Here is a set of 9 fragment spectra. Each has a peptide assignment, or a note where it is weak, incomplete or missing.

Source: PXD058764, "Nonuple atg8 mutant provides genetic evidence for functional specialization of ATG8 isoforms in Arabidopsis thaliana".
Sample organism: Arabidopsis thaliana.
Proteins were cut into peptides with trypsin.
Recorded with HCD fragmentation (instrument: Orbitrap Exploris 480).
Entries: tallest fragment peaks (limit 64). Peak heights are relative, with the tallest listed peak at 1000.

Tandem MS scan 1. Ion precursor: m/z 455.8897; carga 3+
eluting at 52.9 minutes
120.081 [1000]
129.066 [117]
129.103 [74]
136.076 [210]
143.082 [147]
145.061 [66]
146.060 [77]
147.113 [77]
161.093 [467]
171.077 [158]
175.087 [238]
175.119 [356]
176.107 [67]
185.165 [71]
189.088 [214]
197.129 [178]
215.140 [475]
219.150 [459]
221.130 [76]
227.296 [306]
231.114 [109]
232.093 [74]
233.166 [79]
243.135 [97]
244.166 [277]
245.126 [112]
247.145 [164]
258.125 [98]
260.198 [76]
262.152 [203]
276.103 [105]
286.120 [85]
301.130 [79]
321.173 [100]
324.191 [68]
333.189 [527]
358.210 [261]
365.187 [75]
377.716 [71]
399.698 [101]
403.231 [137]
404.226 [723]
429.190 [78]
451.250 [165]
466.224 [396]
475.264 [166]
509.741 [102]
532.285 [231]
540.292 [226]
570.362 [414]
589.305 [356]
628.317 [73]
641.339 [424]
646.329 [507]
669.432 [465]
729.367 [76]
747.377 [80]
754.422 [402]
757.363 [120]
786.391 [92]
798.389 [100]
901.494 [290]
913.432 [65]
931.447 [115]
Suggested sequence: TSSGMFLTHVER as its M+1 isotope
Estimated probability: 0.90
Formula: C58H93N17O19S
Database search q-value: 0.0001
Measured neutral mass: 1364.647 Da (M+1 peak)
Peak assignments: 175.119 = y1 | 403.231 = y3 | 540.292 = y4 | 641.339 = y5 | 321.173 = y5(2+) | 754.422 = y6 | 377.716 = y6(2+) | 901.494 = y7 | 451.250 = y7(2+) | 189.088 = b2 | 171.077 = b2-H2O | 161.093 = a2 | 232.093 = SSG internal | 276.103 = SGM internal | 120.081 = imm. F

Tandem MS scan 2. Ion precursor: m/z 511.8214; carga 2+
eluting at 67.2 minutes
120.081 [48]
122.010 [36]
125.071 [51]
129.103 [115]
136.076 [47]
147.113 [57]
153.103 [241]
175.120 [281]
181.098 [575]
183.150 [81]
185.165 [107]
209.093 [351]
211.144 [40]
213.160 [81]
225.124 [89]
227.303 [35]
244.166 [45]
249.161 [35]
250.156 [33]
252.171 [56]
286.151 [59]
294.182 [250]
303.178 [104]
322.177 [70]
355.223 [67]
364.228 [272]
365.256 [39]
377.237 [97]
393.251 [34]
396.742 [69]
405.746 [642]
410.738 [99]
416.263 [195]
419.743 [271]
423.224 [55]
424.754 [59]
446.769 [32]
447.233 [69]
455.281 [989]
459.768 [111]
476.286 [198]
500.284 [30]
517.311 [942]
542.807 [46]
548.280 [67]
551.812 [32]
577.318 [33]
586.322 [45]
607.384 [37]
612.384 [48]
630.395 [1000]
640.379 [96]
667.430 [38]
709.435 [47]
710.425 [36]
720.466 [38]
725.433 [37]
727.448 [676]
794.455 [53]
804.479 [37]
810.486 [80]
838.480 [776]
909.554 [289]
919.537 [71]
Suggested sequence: LVT[Dehydrated]PLTLQR
Estimated probability: 0.90
Formula: C47H83N13O12
Precursor mass error: -0.2 ppm
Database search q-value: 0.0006
Measured neutral mass: 1021.628 Da
Peak assignments: 175.120 = y1 | 303.178 = y2 | 416.263 = y3 | 517.311 = y4 | 630.395 = y5 | 727.448 = y6 | 364.228 = y6(2+) | 810.486 = y7 | 405.746 = y7(2+) | 909.554 = y8 | 455.281 = y8(2+) | 213.160 = b2 | 393.251 = b4 | 607.384 = b6 | 720.466 = b7 | 286.151 = y2-NH3 | 500.284 = y4-NH3 | 250.156 = y4-H2O(2+) | 612.384 = y5-H2O | 709.435 = y6-H2O | 710.425 = y6-NH3 | 355.223 = y6-H2O(2+) | 396.742 = y7-H2O(2+) | 446.769 = y8-NH3(2+) | 185.165 = a2 | 365.256 = a4 | 153.103 = T[Dehydrated]P-CO internal | 181.098 = T[Dehydrated]P internal | 183.150 = PL-CO internal | 211.144 = PL internal | 294.182 = T[Dehydrated]PL internal

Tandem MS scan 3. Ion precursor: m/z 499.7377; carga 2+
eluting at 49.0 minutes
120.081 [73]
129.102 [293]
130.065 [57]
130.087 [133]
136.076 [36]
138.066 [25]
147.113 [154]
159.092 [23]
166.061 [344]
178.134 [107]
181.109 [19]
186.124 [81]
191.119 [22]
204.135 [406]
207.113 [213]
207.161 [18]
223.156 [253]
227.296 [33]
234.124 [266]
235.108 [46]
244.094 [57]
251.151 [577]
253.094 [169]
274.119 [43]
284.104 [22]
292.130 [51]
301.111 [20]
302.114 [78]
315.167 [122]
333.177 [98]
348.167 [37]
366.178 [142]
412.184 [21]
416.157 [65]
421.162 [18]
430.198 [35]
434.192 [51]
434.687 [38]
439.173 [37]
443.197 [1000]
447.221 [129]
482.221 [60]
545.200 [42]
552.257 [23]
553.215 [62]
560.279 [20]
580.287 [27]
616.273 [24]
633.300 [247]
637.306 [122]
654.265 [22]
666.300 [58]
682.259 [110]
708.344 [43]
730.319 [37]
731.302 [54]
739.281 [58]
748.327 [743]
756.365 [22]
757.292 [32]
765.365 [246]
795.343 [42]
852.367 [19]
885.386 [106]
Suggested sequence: LHDWNEGK
Estimated probability: 0.99
Formula: C44H63N13O14
Precursor mass error: -0.9 ppm
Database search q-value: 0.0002
Measured neutral mass: 997.461 Da
Peak assignments: 147.113 = y1 | 204.135 = y2 | 333.177 = y3 | 447.221 = y4 | 633.300 = y5 | 748.327 = y6 | 885.386 = y7 | 443.197 = y7(2+) | 251.151 = b2 | 366.178 = b3 | 552.257 = b4 | 666.300 = b5 | 795.343 = b6 | 852.367 = b7 | 129.102 = y1-H2O | 130.087 = y1-NH3 | 186.124 = y2-H2O | 315.167 = y3-H2O | 430.198 = y4-NH3 | 616.273 = y5-NH3 | 730.319 = y6-H2O | 731.302 = y6-NH3 | 434.192 = y7-H2O(2+) | 434.687 = y7-NH3(2+) | 348.167 = b3-H2O | 223.156 = a2 | 244.094 = NE internal | 253.094 = HD internal | 274.119 = DW-CO internal | 302.114 = DW internal | 416.157 = DWN internal | 439.173 = HDW internal | 545.200 = DWNE internal | 553.215 = HDWN internal | 159.092 = imm. W

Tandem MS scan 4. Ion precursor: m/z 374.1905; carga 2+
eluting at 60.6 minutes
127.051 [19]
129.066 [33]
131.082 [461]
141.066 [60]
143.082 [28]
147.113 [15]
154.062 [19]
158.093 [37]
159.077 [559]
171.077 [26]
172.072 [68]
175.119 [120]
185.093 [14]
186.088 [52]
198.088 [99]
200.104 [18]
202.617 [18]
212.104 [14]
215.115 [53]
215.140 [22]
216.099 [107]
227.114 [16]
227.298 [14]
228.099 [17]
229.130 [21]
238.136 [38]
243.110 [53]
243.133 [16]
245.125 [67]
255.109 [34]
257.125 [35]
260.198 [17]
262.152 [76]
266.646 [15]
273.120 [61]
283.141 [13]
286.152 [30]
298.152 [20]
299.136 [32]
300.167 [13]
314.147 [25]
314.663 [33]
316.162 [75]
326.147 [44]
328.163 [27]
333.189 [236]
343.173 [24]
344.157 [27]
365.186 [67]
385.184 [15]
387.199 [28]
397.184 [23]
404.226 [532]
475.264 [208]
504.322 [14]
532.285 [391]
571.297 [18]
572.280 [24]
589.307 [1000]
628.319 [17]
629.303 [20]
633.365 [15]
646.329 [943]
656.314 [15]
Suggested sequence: TGGGAAASR
Estimated probability: 0.99
Formula: C28H50N12O12
Precursor mass error: -0.9 ppm
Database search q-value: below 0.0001
Organism: Achromobacter lyticus
Measured neutral mass: 746.366 Da
Peak assignments: 175.119 = y1 | 262.152 = y2 | 333.189 = y3 | 404.226 = y4 | 202.617 = y4(2+) | 475.264 = y5 | 238.136 = y5(2+) | 532.285 = y6 | 266.646 = y6(2+) | 589.307 = y7 | 646.329 = y8 | 159.077 = b2 | 216.099 = b3 | 273.120 = b4 | 344.157 = b5 | 158.093 = y1-NH3 | 245.125 = y2-NH3 | 316.162 = y3-NH3 | 387.199 = y4-NH3 | 229.130 = y5-H2O(2+) | 571.297 = y7-H2O | 572.280 = y7-NH3 | 286.152 = y7-H2O(2+) | 628.319 = y8-H2O | 629.303 = y8-NH3 | 314.663 = y8-H2O(2+) | 141.066 = b2-H2O | 198.088 = b3-H2O | 255.109 = b4-H2O | 326.147 = b5-H2O | 397.184 = b6-H2O | 131.082 = a2 | 365.186 = precursor-H2O(2+) | 129.066 = GA internal | 143.082 = AA internal | 172.072 = GGG internal | 186.088 = GGA internal | 200.104 = GAA internal | 243.110 = GGGA internal | 257.125 = GGAA internal

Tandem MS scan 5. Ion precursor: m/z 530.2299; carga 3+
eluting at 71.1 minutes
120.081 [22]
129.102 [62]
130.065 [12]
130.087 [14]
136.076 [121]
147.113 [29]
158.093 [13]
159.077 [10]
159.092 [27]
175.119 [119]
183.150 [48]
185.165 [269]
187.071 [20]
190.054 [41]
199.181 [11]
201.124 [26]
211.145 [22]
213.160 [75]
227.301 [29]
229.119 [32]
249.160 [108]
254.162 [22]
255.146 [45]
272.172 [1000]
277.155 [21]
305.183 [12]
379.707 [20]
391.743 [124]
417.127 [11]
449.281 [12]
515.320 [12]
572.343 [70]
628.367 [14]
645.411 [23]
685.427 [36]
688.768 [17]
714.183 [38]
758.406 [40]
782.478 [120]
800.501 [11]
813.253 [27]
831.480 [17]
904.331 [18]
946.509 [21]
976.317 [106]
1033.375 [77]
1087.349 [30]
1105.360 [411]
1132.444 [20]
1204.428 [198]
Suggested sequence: no reliable match
Measured neutral mass: 1587.668 Da

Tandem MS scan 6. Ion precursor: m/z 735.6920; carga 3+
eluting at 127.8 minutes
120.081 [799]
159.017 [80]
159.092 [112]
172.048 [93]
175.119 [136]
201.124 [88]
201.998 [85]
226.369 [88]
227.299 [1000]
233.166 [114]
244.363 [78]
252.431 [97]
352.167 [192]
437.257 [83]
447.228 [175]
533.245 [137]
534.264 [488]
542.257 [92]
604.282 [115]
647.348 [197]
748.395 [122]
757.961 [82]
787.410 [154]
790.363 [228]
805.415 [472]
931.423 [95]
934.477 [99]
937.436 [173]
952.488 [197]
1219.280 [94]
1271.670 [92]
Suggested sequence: FGFIVMDGN[Deamidated]GTLFGTLSGNTR
Estimated probability: 0.90
Formula: C98H149N25O31S
Precursor mass error: -1.4 ppm
Measured neutral mass: 2204.054 Da
Peak assignments: 175.119 = y1 | 447.228 = y4 | 534.264 = y5 | 647.348 = y6 | 748.395 = y7 | 805.415 = y8 | 952.488 = y9 | 352.167 = b3 | 787.410 = y8-H2O | 934.477 = y9-H2O | 201.124 = LS internal | 120.081 = imm. F

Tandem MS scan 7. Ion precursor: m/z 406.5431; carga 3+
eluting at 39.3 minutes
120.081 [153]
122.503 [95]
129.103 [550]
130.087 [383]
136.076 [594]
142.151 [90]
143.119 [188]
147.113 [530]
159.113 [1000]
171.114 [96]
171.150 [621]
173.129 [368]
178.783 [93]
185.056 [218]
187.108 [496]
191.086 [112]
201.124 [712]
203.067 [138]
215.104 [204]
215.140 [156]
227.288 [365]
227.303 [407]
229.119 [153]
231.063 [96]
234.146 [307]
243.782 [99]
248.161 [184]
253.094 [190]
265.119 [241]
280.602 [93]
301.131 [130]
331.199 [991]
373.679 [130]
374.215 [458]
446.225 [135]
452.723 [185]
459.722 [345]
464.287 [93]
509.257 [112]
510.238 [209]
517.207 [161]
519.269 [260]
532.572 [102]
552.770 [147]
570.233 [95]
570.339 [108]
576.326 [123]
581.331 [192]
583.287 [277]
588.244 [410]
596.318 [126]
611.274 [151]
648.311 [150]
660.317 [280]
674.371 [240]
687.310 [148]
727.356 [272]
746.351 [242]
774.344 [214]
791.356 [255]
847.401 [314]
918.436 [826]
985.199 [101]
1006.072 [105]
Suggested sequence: LSVATFH[Oxidation]DPSK
Estimated probability: 0.40
Measured neutral mass: 1216.607 Da
Peak assignments: 147.113 = y1 | 234.146 = y2 | 331.199 = y3 | 446.225 = y4 | 746.351 = y6 | 373.679 = y6(2+) | 847.401 = y7 | 918.436 = y8 | 459.722 = y8(2+) | 509.257 = y9(2+) | 552.770 = y10(2+) | 201.124 = b2 | 129.103 = y1-H2O | 130.087 = y1-NH3 | 215.104 = y4-NH3(2+) | 173.129 = a2 | 517.207 = TFH[Oxidation]D internal | 120.081 = imm. F

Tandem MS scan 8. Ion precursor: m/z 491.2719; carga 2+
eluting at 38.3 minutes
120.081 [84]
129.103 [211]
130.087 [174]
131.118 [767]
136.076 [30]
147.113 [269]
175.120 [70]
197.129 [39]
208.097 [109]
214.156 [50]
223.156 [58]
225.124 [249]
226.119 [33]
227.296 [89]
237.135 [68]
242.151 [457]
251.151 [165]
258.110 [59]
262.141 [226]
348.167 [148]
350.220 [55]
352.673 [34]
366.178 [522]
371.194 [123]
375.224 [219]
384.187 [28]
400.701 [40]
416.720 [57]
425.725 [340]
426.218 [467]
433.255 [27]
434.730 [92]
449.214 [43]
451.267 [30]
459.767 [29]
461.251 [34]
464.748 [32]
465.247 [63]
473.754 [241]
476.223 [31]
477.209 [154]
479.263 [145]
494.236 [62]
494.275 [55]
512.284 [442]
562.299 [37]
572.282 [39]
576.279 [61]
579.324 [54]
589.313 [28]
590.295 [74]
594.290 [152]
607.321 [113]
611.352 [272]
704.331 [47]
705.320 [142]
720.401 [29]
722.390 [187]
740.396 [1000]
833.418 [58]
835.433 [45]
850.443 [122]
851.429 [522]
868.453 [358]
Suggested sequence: LQEVHLDK
Estimated probability: 0.99
Formula: C43H72N12O14
Precursor mass error: +0.2 ppm
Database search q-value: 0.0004
Measured neutral mass: 980.529 Da
Peak assignments: 147.113 = y1 | 262.141 = y2 | 375.224 = y3 | 512.284 = y4 | 611.352 = y5 | 740.396 = y6 | 868.453 = y7 | 434.730 = y7(2+) | 242.151 = b2 | 371.194 = b3 | 607.321 = b5 | 720.401 = b6 | 835.433 = b7 | 129.103 = y1-H2O | 130.087 = y1-NH3 | 494.275 = y4-H2O | 722.390 = y6-H2O | 850.443 = y7-H2O | 851.429 = y7-NH3 | 425.725 = y7-H2O(2+) | 426.218 = y7-NH3(2+) | 225.124 = b2-NH3 | 589.313 = b5-H2O | 590.295 = b5-NH3 | 214.156 = a2 | 579.324 = a5 | 223.156 = HL-CO internal | 237.135 = VH internal | 251.151 = HL internal | 258.110 = QE internal | 348.167 = EVH-H2O internal | 350.220 = VHL internal | 366.178 = EVH internal | 465.247 = VHLD internal | 479.263 = EVHL internal | 494.236 = QEVH internal

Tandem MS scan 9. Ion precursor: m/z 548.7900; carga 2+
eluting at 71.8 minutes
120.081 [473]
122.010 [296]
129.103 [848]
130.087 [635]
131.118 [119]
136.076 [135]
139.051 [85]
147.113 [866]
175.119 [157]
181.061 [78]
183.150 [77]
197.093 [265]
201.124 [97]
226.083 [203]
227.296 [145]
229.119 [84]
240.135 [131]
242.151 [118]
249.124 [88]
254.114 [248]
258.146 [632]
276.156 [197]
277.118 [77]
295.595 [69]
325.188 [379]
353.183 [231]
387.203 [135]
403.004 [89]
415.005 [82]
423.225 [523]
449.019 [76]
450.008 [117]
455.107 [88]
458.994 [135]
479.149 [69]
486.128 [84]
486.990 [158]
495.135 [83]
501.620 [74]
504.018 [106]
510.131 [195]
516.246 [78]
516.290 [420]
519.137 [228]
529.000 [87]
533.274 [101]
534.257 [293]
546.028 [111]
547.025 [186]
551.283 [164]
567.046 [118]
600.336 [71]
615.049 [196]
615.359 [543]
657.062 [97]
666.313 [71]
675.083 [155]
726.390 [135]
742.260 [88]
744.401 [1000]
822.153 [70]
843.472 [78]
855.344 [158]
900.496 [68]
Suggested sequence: VN[Ammonia-loss]GVEVNNLR
Estimated probability: 0.75
Measured neutral mass: 1095.565 Da
Peak assignments: 175.119 = y1 | 516.290 = y4 | 615.359 = y5 | 744.401 = y6 | 843.472 = y7 | 900.496 = y8 | 197.093 = b2 | 254.114 = b3 | 353.183 = b4 | 726.390 = y6-H2O | 325.188 = a4